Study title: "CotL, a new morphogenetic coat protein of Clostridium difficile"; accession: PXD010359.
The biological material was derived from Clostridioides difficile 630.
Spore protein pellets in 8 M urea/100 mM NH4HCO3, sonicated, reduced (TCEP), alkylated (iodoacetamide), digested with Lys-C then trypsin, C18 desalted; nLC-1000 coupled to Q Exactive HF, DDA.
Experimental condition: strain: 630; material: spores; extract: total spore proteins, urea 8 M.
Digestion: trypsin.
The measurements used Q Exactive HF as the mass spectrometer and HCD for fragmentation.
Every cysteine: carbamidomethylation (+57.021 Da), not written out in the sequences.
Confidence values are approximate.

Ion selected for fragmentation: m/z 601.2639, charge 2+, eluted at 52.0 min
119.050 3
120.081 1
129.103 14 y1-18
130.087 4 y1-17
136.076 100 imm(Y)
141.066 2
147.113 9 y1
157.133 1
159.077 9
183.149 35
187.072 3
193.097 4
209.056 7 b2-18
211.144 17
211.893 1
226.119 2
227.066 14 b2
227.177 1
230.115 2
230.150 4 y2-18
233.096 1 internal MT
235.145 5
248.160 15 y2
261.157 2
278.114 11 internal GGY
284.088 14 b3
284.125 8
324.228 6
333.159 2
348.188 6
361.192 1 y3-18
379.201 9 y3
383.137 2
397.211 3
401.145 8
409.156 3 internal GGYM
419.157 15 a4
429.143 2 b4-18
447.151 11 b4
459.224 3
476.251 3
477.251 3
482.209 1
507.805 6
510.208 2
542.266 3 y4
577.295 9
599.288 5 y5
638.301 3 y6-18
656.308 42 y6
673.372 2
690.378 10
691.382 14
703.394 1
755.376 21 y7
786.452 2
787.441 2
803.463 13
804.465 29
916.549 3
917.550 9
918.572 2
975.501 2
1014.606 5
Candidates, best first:
1. EN(-nh3)GYVGGYMTK 0.75
2. other 0.25